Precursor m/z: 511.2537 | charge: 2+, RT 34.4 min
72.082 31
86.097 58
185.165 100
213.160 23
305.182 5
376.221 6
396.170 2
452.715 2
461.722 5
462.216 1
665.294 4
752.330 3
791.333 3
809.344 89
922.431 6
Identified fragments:
  305.182 y3
  376.221 y4
  665.294 y6
  752.330 y7
  809.344 y8
  922.431 y9
  461.722 y9²⁺
  213.160 b2
  791.333 y8-H2O
  396.170 y8-H2O²⁺
  452.715 y9-H2O²⁺
  185.165 a2
  72.082 Imm-V
  86.097 Imm-L/I
Top hit: VIGSC[Carbamidomethyl]EAGTK (99%)
Mods: carbamidomethylation on C5
Formula: C41H72N12O16S
Theoretical neutral mass: 1020.4910 Da
Error: +1.8 ppm
Share of listed intensity explained: 100%
Bonds covered: 6 of 9
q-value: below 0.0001
Protein match: DUF1161 domain-containing protein (PP_0087, Q88RP2)
Protein positions: 71-80
Protein's organism: Pseudomonas putida
Neutral mass: 1020.493 Da
Residues whose order the peaks leave open: C5-E6, G8-K10

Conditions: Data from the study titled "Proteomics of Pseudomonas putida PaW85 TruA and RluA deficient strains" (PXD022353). In terms of species, the sample is from Pseudomonas putida KT2440. Experimental condition: strain: PaW85 (KT2440 isogenic); material: whole cells; genotype: wild type; medium: M9 glucose + casamino acids; time: mid-log phase. Enzymatic digestion was performed using trypsin. The instrument used was LTQ Orbitrap XL.